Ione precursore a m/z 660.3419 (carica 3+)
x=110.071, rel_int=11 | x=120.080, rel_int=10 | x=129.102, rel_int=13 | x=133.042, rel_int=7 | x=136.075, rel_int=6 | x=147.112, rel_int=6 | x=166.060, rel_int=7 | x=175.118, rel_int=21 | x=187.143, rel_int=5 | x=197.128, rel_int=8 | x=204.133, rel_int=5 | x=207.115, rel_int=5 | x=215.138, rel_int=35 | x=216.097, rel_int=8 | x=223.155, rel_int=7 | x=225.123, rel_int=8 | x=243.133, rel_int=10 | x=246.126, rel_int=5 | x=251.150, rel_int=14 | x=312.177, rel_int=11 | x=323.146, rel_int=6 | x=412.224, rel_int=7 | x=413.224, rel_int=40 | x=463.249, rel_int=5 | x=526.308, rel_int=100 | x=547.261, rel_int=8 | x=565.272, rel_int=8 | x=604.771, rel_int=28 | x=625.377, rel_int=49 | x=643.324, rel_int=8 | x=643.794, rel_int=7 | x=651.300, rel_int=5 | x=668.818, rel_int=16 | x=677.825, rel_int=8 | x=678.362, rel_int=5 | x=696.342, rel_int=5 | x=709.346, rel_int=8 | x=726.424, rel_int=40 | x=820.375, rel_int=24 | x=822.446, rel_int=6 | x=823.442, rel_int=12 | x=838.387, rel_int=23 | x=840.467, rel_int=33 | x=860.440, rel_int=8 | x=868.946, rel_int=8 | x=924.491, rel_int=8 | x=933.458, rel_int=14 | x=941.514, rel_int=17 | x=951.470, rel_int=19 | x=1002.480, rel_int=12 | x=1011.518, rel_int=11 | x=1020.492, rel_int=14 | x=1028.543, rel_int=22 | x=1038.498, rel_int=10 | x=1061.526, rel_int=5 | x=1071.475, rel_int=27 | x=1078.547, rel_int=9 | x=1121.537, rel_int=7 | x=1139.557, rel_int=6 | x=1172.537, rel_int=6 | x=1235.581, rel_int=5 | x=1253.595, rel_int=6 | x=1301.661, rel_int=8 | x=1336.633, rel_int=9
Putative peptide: EIANHLC[+57.0215]ISTNTVITHR
Confidence: 99%
PTMs: carbamidomethylation on C7; Formula: C83H139N27O27S; Monoisotopic mass: 1978.0054 Da; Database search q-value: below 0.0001; Neutral mass: 1978.004 Da
Fragment assignments: y1 175.118 | y2 312.177 | y3 413.224 | y3^2 207.115 | y4 526.308 | y5 625.377 | y6 726.424 | y7 840.467 | y8 941.514 | y9 1028.543 | y11 1301.661 | y15^2 868.946 | b2 243.133 | b5 565.272 | b6 678.362 | b7 838.387 | b8 951.470 | b9 1038.498 | b10 1139.557 | b11 1253.595 | b12^2 677.825 | y7-17 823.442 | y7-17^2 412.224 | y8-17 924.491 | y9-17 1011.518 | y15-17^2 860.440 | b2-18 225.123 | b5-18 547.261 | b7-18 820.375 | b8-18 933.458 | b9-18 1020.492 | b10-18 1121.537 | b11-18 1235.581 | b12-18 1336.633 | b12-18^2 668.818 | a2 215.138 | internal TN 216.097 | internal HL-28 223.155 | internal HL 251.150 | internal ANH 323.146 | immonium H 110.071 | immonium C(cam) 133.042

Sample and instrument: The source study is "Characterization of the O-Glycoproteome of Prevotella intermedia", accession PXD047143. The material is from Prevotella intermedia ATCC 25611 = DSM 20706. Cells lysed and fractionated; SDS-PAGE into 12 gel segments, in-gel trypsin digestion; Dionex UHPLC with Orbitrap Fusion Lumos, FAIMS, HCD/CID/ETD/EThcD. The sample: strain: ATCC 25611. Digestion protease: trypsin. MS used: Orbitrap Fusion Lumos.